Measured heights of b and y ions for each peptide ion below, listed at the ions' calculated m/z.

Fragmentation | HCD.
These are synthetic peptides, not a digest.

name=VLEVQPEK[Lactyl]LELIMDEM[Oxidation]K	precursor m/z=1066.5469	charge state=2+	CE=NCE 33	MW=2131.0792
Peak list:
147.113|247 <y1+> / 213.160|817 <b2+> / 294.148|103 <y2+> / 342.202|999 <b3+> / 441.271|229 <b4+>
538.218|127 <y4+> / 669.258|159 <y5+> / 669.338|128 <y10++> / 782.342|114 <y6+> / 960.471|189 <y15++>
1337.669|111 <y10+> / 1563.764|435 <y12+>
$$$$

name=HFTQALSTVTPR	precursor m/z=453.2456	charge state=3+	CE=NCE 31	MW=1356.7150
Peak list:
175.119|515 <y1+> / 236.648|5 <y4++> / 257.624|180 <b4++> / 272.172|273 <y2+> / 285.135|343 <b2+>
293.143|69 <b5++> / 330.687|11 <y6++> / 349.685|33 <b6++> / 373.219|461 <y3+> / 386.182|89 <b3+>
393.201|91 <b7++> / 443.725|57 <b8++> / 472.288|414 <y4+> / 514.241|535 <b4+> / 543.783|15 <b10++>
573.336|404 <y5+> / 585.278|999 <b5+> / 592.309|19 <b11++> / 660.367|793 <y6+> / 698.362|117 <b6+>
773.452|91 <y7+> / 785.394|59 <b7+> / 844.489|7 <y8+> / 886.442|9 <b8+>
$$$$

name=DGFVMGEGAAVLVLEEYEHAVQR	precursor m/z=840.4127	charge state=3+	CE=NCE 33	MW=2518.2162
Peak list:
173.056|72 <b2+> / 175.119|140 <y1+> / 303.178|62 <y2+> / 320.124|999 <b3+> / 402.246|79 <y3+>
419.193|197 <b4+> / 473.283|117 <y4+> / 550.233|24 <b5+> / 610.342|226 <y5+> / 637.312|46 <y10++>
686.846|29 <y11++> / 739.385|108 <y6+> / 743.388|48 <y12++> / 792.923|43 <y13++> / 828.441|71 <y14++>
892.471|46 <y16++> / 902.448|212 <y7+> / 985.503|87 <y18++> / 1031.490|232 <y8+> / 1051.023|71 <y19++>
1160.533|433 <y9+> / 1273.617|720 <y10+> / 1372.686|555 <y11+> / 1485.770|510 <y12+> / 1584.838|173 <y13+>
1655.875|96 <y14+>
$$$$